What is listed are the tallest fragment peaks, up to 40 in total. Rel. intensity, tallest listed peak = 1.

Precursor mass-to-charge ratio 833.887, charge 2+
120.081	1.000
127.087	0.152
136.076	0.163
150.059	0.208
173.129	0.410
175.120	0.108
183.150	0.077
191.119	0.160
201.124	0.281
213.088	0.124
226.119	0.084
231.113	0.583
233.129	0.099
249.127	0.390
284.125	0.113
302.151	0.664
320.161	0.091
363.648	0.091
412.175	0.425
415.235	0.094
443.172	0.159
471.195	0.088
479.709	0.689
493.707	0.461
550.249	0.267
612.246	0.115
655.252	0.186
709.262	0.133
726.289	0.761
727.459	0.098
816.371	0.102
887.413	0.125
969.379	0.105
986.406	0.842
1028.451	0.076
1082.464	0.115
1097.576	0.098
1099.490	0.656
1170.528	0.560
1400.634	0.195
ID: APDPAC[Carbamidomethyl]NPYLAFTVM
Estimated probability: 98%
Modifications: carbamidomethylation on C6; Matched intensity: 65%; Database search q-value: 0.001; Peptide ends: one end was not made by the enzyme; Order taken from the database: A1-D3, P4-C6, P8-Y9, F12-T13
What each peak is:
* 150.059 = y1
* 249.127 = y2
* 284.125 = b3
* 612.246 = b6
* 726.289 = b7
* 986.406 = b9
* 1099.490 = b10
* 1170.528 = b11
* 709.262 = b7-NH3
* 969.379 = b9-NH3
* 1082.464 = b10-NH3
* 1400.634 = b13-H2O
* 173.129 = int(TV-CO)
* 201.124 = int(TV)
* 213.088 = int(PD)
* 302.151 = int(AFT-H2O)
* 320.161 = int(AFT)
* 443.172 = int(PAC[Carbamidomethyl]N)
* 655.252 = int(PDPAC[Carbamidomethyl]N)
* 120.081 = F immonium
* 136.076 = Y immonium

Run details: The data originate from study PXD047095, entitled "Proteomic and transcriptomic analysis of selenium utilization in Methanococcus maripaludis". The specimen is from Methanococcus maripaludis. Conditions of this sample: strain: JJ (DSM 2067); genome: CP026606; material: cells; medium: McSe medium. Protein cleavage by trypsin. Recorded with HCD fragmentation (instrument: Q Exactive).